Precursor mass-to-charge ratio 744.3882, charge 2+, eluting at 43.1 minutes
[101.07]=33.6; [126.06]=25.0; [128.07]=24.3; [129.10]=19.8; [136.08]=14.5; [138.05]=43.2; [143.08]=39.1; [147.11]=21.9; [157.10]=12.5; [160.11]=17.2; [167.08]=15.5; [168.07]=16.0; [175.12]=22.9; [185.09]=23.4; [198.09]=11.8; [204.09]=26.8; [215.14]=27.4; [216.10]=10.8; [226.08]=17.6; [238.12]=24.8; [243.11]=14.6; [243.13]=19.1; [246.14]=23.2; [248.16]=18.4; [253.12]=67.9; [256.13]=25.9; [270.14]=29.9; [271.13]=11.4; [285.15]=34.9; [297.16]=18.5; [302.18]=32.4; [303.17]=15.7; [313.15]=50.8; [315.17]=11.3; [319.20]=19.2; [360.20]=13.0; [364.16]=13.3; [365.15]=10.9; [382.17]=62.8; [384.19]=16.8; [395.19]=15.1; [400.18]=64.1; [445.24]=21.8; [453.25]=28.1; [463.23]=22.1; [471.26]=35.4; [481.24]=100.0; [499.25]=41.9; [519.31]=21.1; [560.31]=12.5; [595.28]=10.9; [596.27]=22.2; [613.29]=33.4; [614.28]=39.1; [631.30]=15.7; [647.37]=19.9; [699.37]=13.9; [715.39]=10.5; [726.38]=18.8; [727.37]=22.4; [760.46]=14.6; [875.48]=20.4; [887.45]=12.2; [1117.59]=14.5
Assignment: LEQNQDIQSLATK [high, 99%]
PTMs: none
Error: -0.6 ppm
Bonds covered: 9 of 12
Annotated peaks: 101.07 imm. Q, 613.29 b5, 215.14 a2, 596.27 b5-NH3, 147.11 y1, 519.31 y5, 875.48 y8, 647.37 y6, 129.10 y1-H2O, 319.20 y3, 243.13 b2, 248.16 y2, 760.46 y7, 1117.59 y10, 595.28 b5-H2O

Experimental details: The sample analysed here came from Drosophila melanogaster. The enzyme used for digestion was trypsin. The spectra come from Q Exactive, and fragmentation was by HCD.